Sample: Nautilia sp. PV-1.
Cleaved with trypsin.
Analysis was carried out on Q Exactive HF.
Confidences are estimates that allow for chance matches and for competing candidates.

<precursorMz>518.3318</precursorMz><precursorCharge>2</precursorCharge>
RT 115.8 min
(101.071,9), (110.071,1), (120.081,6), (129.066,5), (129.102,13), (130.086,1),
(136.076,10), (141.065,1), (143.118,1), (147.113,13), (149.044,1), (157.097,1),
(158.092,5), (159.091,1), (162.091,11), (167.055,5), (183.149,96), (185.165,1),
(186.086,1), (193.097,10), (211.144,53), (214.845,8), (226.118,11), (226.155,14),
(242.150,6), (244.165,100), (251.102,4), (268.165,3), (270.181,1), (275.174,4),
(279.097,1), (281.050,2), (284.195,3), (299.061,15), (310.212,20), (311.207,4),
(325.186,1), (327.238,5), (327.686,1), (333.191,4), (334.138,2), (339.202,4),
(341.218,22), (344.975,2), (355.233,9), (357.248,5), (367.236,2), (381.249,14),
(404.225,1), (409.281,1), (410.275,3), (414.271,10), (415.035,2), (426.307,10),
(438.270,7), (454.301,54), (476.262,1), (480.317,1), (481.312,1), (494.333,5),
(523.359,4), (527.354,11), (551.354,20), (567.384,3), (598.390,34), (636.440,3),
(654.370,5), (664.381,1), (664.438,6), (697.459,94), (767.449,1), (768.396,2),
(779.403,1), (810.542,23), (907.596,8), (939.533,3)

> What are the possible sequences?
GAPIVAIGIPK - 0.99

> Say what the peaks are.
y2 = 244.165, int(PI-CO) = 183.149, y7 = 697.459, y9²⁺ = 454.301, int(PI) = 211.144, y6 = 598.390, y8 = 810.542, int(VAIG) = 341.218, int(PIV) = 310.212, int(PIVAIG) = 551.354, int(APIV) = 381.249, y2-H2O = 226.155, y1-H2O = 129.102, y1 = 147.113, b3 = 226.118, y5 = 527.354, y4 = 414.271, int(AIGI) = 355.233, a2 = 101.071, y9 = 907.596, b5 = 438.270, int(AIG) = 242.150, int(PIVAI) = 494.333, b2 = 129.066, y3 = 357.248, b4 = 339.202, a4 = 311.207, a5 = 410.275, int(GIP) = 268.165, int(IVA) = 284.195, y1-NH3 = 130.086, y10-NH3²⁺ = 481.312

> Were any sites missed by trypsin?
It has none.

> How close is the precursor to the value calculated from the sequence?
Since the calculated m/z is 518.3317, the error works out to +0.2 ppm.

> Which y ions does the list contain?
y1, y2, y3, y4, y5, y6, y7, y8 and y9.

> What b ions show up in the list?
b2, b3, b4 and b5.